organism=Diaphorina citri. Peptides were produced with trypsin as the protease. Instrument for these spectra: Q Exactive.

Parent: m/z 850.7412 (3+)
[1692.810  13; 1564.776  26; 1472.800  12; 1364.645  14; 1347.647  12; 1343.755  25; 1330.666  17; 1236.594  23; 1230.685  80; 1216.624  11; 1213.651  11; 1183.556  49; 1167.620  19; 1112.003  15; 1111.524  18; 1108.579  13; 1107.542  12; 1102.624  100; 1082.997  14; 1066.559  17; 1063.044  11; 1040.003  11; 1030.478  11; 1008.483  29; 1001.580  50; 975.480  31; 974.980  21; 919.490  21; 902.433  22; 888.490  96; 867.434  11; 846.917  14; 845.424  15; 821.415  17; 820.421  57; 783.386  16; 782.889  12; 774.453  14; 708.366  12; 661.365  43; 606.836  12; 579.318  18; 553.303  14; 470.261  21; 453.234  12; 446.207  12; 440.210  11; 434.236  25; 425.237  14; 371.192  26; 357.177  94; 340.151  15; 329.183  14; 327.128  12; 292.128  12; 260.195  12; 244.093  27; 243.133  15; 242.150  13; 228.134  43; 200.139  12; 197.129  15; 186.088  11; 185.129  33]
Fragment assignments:
- 260.195: y2+
- 579.318: y5+
- 708.366: y6+
- 845.424: y7+
- 1008.483: y8+
- 1107.542: y9+
- 1236.594: y10+
- 1364.645: y11+
- 1564.776: y13+
- 782.889: y13++
- 1692.810: y14+
- 846.917: y14++
- 974.980: y17++
- 1082.997: y19++
- 1111.524: y20++
- 1183.556: y22++
- 185.129: b2+
- 242.150: b3+
- 329.183: b4+
- 1347.647: y11-NH3+
- 902.433: y15-NH3++
- 1030.478: y18-H2O++
- 357.177: int(QEV)
- 371.192: int(LQE)
- 470.261: int(LQEV)
- 783.386: y13++ iso1
- 975.480: y17++ iso1
Leading candidate: AIGSGSEGAQQSLQEVYHESMTLK (firm, 99%)
Modifications: none; Molecular formula: C107H172N30O40S; Precursor mass error: -2.0 ppm; Intensity explained: 39%; Bond coverage: 15 of 23; Taxon: Diaphorina citri; Stretches of unproven order: A1-I2, S6-E7, G8-Q10, S12-L13, S20-T22, L23-K24